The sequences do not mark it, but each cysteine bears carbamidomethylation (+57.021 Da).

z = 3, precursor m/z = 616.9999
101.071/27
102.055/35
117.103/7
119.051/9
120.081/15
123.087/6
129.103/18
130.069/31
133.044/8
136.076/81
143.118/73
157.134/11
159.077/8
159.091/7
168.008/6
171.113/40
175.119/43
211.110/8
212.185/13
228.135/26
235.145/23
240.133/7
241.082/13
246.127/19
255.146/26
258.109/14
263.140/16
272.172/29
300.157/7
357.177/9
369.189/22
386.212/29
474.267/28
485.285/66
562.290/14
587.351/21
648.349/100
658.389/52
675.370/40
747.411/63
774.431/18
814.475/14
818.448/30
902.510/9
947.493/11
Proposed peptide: (+42.01)-KYDLIVQEAVYVNPR
Confidence in the match: highly likely, 85%
Molecular formula: C85H133N21O25 | Mass error: -0.2 ppm | Order not fixed by the main ion series: Y2-L4
Matched peaks: 101.071 is imm(Q) | 102.055 is imm(E) | 136.076 is imm(Y) | 143.118 is a1 | 159.077 is b2-NH3^2 | 171.113 is b1 | 175.119 is y1 | 228.135 is internal-VQ | 235.145 is internal-VY-CO | 255.146 is y2-NH3 | 258.109 is internal-QE | 263.140 is internal-VY | 272.172 is y2 | 300.157 is internal-EAV | 357.177 is internal-VQE | 369.189 is y3-NH3 | 386.212 is y3 | 485.285 is y4 | 562.290 is b4 | 648.349 is y5 | 675.370 is b5 | 747.411 is y6 | 774.431 is b6 | 818.448 is y7 | 902.510 is b7 | 947.493 is y8

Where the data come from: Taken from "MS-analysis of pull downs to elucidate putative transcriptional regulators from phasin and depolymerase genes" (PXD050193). The origin of the sample is Cupriavidus necator H16. Sample conditions: strain: Re2058/pCB113 (derived from H16); material: promoter pull-down eluate from crude protein extract; medium: mineral salts medium with canola oil and urea; treatment: promoter DNA pull-down. The sample was digested using trypsin. Mass spectrometer: Q Exactive HF. Fragments with a clear isotope pattern were recalculated as singly charged ions.